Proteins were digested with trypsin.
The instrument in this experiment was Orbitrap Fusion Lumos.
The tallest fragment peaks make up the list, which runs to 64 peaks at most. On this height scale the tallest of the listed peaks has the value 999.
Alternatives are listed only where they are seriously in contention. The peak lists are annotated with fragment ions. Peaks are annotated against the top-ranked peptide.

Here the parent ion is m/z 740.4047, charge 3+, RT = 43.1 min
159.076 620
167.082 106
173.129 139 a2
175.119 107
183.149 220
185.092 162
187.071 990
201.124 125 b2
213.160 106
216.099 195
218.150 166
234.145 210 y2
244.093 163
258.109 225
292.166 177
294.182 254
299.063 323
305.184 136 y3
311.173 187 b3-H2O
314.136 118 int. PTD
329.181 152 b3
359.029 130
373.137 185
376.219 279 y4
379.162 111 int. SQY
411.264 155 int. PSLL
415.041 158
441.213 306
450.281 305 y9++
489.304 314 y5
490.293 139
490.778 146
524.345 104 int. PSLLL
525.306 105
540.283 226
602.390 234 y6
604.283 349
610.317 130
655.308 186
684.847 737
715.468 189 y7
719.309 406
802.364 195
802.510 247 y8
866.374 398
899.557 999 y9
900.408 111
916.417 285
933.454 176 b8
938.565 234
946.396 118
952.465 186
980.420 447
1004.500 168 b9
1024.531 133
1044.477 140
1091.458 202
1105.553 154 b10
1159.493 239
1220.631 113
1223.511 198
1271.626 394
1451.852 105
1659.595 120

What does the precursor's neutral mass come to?
The neutral mass is 2218.192 Da, from (m/z − 1.00728) × 3.

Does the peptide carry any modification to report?
No.

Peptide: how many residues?
Length: 21 residues.

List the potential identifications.
ISQYKPTDATTNPSLLLAASK (prob. 99%)

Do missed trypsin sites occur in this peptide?
The peptide contains none.

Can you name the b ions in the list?
b2, b3, b8, b9 and b10.

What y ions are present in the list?
y2, y3, y4, y5, y6, y7, y8 and y9.